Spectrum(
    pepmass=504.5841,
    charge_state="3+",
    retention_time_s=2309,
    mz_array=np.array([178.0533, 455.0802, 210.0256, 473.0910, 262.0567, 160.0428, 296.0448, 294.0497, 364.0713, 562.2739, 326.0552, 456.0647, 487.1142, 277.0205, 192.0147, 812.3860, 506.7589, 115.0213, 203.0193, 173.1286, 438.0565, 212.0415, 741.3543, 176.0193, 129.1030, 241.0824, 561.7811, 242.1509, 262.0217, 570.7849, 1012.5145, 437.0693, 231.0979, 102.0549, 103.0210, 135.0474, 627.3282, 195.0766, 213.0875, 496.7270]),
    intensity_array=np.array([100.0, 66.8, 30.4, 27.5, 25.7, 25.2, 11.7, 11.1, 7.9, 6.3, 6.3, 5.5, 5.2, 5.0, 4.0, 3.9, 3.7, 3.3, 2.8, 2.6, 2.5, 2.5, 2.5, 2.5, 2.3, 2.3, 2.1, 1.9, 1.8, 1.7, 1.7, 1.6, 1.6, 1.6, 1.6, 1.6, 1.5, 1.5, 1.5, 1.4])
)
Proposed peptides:
1. EELQSLAGKHGDDL | 90%
Molecular formula: C63H102N18O25
Monoisotopic mass: 1510.7264 Da
Mass error: +2.7 ppm
Matched intensity: 7%
Protein's organism: Homo sapiens
Annotated peaks: 741.35: y7, 812.39: y8, 1012.51: y10, 506.76: y10²⁺, 570.78: y11²⁺, 627.33: y12²⁺, 561.78: y11-H2O²⁺, 562.27: y11-NH3²⁺, 241.08: b2-H2O, 102.05: a1, 231.10: a2

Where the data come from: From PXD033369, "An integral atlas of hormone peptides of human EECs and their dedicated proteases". Sample: Homo sapiens. Human ileum-derived organoids with doxycycline-inducible NEUROG3 were differentiated into enteroendocrine cells to study prohormone processing. CRISPR-Cas9 knockouts of hormone-processing proteases (PCSK1, PCSK2, PCSK1/PCSK2, CPE, CPB1 and others) were compared with parental and wild-type sibling clones by peptidomics of intracellular lysates and stimulated secretomes, in technical triplicates. Recorded for this sample: genotype: wild type. Sample preparation did not include digestion with a protease. Acquisition was done on Orbitrap Exploris 480.